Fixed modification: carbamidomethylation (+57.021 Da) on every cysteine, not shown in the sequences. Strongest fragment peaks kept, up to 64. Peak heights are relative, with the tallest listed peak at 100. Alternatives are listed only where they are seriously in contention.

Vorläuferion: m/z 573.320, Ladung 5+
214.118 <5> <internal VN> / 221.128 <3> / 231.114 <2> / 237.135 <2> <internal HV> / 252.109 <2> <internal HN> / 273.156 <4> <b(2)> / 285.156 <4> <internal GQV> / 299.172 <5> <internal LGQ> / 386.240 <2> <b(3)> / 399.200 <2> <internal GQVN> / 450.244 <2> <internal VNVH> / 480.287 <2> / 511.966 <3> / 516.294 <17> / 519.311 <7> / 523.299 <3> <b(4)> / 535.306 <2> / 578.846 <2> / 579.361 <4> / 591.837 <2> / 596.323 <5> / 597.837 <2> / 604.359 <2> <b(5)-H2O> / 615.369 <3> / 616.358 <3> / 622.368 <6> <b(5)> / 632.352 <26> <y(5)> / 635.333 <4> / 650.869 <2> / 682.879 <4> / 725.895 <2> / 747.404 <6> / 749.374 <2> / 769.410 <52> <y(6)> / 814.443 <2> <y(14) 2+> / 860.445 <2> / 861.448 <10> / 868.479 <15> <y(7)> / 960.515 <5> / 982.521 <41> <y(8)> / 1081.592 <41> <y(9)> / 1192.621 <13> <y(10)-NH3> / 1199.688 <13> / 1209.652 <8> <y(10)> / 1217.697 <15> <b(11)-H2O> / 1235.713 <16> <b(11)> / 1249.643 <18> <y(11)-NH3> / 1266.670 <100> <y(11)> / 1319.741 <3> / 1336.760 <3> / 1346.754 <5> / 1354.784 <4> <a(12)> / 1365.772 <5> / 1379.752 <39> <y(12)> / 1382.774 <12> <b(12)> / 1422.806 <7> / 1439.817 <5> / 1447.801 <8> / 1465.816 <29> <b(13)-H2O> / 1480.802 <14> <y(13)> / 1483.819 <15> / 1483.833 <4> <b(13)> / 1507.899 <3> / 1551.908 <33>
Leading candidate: (carb)-TKLHVKPSISTFTLGQVNVHNPFVR
ID confidence: weak
Other possibilities: TK(carb)LHVKPSISTFTLGQVNVHNPFVR, very weak
Precursor neutral mass: 2861.564 Da

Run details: The sample under study is from Nematostella vectensis. Digestion enzyme: trypsin. Acquisition was done on Q Exactive. The peak lists were processed by MaxQuant, which moves fragments of known charge to their 1+ m/z.